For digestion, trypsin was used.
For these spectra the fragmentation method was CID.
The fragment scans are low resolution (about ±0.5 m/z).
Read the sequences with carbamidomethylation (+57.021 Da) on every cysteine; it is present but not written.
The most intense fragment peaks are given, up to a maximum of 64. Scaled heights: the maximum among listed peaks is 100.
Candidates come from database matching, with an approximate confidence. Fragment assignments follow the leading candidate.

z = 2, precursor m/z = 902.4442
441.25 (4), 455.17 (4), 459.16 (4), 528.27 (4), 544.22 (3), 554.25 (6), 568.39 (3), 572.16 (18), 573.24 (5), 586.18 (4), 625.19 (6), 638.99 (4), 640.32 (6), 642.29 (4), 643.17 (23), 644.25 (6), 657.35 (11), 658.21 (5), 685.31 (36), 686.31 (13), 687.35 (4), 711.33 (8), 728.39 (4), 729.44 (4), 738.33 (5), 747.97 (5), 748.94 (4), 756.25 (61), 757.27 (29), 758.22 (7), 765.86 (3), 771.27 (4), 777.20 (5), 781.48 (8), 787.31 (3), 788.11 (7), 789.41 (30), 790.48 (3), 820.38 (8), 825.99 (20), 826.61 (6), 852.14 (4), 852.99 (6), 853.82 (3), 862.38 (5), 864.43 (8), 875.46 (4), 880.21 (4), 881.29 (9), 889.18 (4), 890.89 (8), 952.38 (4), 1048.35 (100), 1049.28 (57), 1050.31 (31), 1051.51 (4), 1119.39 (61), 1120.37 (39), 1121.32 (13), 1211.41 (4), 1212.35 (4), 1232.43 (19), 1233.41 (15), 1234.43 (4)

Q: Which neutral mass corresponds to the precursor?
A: It comes to 1802.874 Da, via (m/z − 1.00728) × 2.

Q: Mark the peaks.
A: {"b4-18": 441.25, "b4": 459.16, "a5": 544.22, "b5-18": 554.25, "b5": 572.16, "b5 iso1": 573.24, "a6": 657.35, "b6": 685.31, "b6 iso1": 686.31, "a7": 728.39, "b7-18": 738.33, "b7": 756.25, "b7 iso1": 757.27, "y7": 852.14, "b9": 952.38, "y9": 1048.35, "y9 iso1": 1049.28, "y10": 1119.39, "y10 iso1": 1120.37, "y11": 1232.43, "y11 iso1": 1233.41}

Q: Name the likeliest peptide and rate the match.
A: MVVELIAPVACEEGMR
Probability correct: 0.99